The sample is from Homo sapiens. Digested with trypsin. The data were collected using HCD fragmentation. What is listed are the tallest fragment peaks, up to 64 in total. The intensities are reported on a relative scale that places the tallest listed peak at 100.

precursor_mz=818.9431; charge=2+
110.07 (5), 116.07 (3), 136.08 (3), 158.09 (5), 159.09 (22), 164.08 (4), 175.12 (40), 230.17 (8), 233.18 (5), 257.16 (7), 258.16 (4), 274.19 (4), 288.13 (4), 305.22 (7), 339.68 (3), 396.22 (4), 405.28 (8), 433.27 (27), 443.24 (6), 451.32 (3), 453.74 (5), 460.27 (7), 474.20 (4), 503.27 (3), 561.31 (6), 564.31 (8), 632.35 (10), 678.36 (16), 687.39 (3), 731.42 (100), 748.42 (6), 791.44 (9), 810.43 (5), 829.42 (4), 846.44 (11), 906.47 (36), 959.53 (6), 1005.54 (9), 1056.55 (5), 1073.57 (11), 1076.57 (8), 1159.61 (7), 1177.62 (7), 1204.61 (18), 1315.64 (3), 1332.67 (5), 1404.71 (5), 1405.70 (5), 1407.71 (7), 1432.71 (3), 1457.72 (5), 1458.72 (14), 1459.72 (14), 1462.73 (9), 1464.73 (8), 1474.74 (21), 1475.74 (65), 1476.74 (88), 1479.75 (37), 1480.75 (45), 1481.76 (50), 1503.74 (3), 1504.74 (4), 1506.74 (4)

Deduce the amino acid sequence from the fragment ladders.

Neutral precursor mass: 1635.872 Da, from m/z 818.9431 at charge 2+.

Series: y; read from: C-terminus; start: water plus a proton (19.018):
y1 175.12: +156.10 = R
y2 274.19: +99.07 = V
y3 460.27: +186.08 = W
y4 561.31: +101.04 = T
y5 632.35: +71.04 = A
y6 731.42: +99.07 = V
y7 846.44: +115.02 = D
y8 959.53: +113.09 = L/I
y9 1073.57: +114.04 = N
y10 1204.61: +131.04 = M
Difference between MH+ and the last y ion: 432.27 = Q with the terminal +304.21

Take a proton (1.007) as the start and read the b series from the N-terminus:
b1 433.27: +432.26 = Q with the terminal +304.21
b2 564.31: +131.04 = M
b3 678.36: +114.05 = N
b4 791.44: +113.08 = L/I
b5 906.47: +115.03 = D
b6 1005.54: +99.07 = V
b7 1076.57: +71.03 = A
b8 1177.62: +101.05 = T
The whole peptide (MH+ - H2O) lies 441.25 above the last b ion, matching residues left unassigned

The matched peptide is (+304.21)-QMNIDVATWVR, calculated mass 1635.873 Da. The steps do not tell L from I, so the letters chosen there are not shown by the ladders.

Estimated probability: 0.99
What each peak is: 175.12 y1+, 274.19 y2+, 460.27 y3+, 561.31 y4+, 632.35 y5+, 731.42 y6+, 846.44 y7+, 959.53 y8+, 1073.57 y9+, 1204.61 y10+, 433.27 b1+, 564.31 b2+, 678.36 b3+, 791.44 b4+, 906.47 b5+, 1005.54 b6+, 1076.57 b7+, 1177.62 b8+, 158.09 y1-NH3+, 257.16 y2-NH3+, 443.24 y3-NH3+, 829.42 y7-NH3+, 1056.55 y9-NH3+, 1159.61 b8-H2O+, 405.28 a1+, 810.43 prec-NH3++, 288.13 int TW, 474.20 int MNID, 159.09 imm(W), 305.22 whole tag